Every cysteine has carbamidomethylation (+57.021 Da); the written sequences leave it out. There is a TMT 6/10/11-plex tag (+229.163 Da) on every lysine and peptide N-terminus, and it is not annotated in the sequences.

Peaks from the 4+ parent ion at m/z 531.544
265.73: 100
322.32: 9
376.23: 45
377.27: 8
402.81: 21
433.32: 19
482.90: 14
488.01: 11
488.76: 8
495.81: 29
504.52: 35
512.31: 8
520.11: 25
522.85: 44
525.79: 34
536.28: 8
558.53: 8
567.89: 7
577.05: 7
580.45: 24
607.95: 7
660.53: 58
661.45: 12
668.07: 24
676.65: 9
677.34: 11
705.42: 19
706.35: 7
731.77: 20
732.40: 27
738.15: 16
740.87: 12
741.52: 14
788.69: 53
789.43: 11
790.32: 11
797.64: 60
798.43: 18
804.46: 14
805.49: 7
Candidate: MLSSGVCTSTVQLPGK
Estimated probability: 99%
PTMs: only the fixed ones
Molecular formula: C85[13C]8H161N21[15N]2O28S2
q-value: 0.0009
Protein: Retinol dehydrogenase 11 (RDH11, Q8TC12)
Taxon: Homo sapiens
Neutral mass: 2122.147 Da
Residues whose order the peaks leave open: M1-G5, T8-S9, T10-Q12
Peak annotations:
* 265.73 = y3++
* 797.64 = b13++
* 660.53 = y10++
* 788.69 = b13-H2O++
* 376.23 = y1
* 580.45 = y9++
* 668.07 = b11-H2O++
* 705.42 = b5
* 433.32 = y2
* 804.46 = b6
* 740.87 = b12++
* 677.34 = b11++ or a5
* 322.32 = y4++
* 512.31 = y3-H2O
* 377.27 = y1 isotope
* 805.49 = b6 isotope
* 567.89 = b9-H2O++
* 706.35 = b5 isotope
* 577.05 = b9++

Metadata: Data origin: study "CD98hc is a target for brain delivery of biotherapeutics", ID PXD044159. Taxon: Homo sapiens. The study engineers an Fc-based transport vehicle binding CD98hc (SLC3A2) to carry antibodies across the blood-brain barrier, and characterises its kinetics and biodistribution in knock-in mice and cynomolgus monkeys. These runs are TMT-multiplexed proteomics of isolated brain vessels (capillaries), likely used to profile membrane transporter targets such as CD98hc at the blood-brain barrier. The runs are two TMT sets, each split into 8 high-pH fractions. Proteolysis was carried out with trypsin. The fragmentation method was CID, and the measurements were made on Orbitrap Fusion. The fragment scans are low resolution (about ±0.5 m/z).